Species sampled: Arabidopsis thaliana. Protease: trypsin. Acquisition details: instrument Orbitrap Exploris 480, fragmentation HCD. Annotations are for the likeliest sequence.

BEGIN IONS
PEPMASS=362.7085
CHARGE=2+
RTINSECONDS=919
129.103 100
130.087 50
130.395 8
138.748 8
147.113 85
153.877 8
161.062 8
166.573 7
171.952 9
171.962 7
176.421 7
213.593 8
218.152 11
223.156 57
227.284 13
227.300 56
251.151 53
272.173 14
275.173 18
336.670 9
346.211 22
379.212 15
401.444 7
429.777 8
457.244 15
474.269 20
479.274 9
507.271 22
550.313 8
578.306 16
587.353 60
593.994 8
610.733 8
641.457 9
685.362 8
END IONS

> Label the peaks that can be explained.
[(147.113, "y1 +K"), (218.152, "y2 +A"), (275.173, "y3 +G"), (346.211, "y4 +A"), (474.269, "y5 +Q"), (587.353, "y6 +L"), (251.151, "b2 +HL"), (379.212, "b3 +Q"), (507.271, "b5 +AG"), (578.306, "b6 +A"), (129.103, "y1-H2O"), (130.087, "y1-NH3"), (457.244, "y5-NH3"), (223.156, "a2"), (479.274, "a5"), (550.313, "a6")]

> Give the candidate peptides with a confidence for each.
  HLQAGAK	very strong

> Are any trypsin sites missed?
None were missed.

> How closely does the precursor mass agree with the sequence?
Expected m/z 362.7087; deviation -0.4 ppm.

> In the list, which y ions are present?
y1, y2, y3, y4, y5 and y6.

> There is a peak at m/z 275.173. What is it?
Ion: y3. m/z: 275.173. Corresponds to the last 3 residues (GAK), charge 1+.